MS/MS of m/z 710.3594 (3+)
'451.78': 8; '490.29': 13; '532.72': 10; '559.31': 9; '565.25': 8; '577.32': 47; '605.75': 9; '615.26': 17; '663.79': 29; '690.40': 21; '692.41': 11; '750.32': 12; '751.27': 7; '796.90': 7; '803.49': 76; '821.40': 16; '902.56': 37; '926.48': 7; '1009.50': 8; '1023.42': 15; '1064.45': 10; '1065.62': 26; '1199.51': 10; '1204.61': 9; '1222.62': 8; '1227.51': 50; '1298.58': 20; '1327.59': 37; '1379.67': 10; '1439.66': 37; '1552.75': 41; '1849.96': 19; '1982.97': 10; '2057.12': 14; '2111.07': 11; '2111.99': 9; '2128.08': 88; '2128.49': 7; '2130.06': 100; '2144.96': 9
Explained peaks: {"y(6)": 803.49, "b(10)": 1227.51, "y(4)": 577.32, "b(13)": 1552.75, "y(7)": 902.56, "b(12)": 1439.66, "b(11)++": 663.79, "y(8)": 1065.62, "y(5)": 690.40, "y(3)": 490.29, "b(6)": 750.32, "a(10)": 1199.51, "b(16)": 1982.97, "b(9)++": 532.72, "b(9)": 1064.45, "y(4)-H2O": 559.31, "b(10)-NH3++": 605.75, "y(7)++": 451.78}
Proposed peptide: GQKC[Carbamidomethyl]EFQDAYVLLSEK[hydroxyisobutyryl]K [probable]
Modifications: carbamidomethylation on C4 and hydroxyisobutyrylation on K16
Molecular formula: C94H149N23O31S
Explained intensity: 51%
Protein match: 60 kDa heat shock protein, mitochondrial (Hspd1, P63038)
Position in protein: 234-250
Taxon: Mus musculus
Stretches of unproven order: G1-F6, Q7-A9, E15-K16

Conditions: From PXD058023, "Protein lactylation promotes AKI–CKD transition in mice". organism=Mus musculus. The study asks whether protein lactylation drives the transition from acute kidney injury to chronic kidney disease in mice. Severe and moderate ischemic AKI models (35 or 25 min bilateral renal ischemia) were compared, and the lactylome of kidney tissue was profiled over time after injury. Conditions of this sample: material: kidney. Peptides were produced with trypsin as the protease. MS/MS acquired on timsTOF Pro. The peak lists were processed by MaxQuant, which moves fragments of known charge to their 1+ m/z.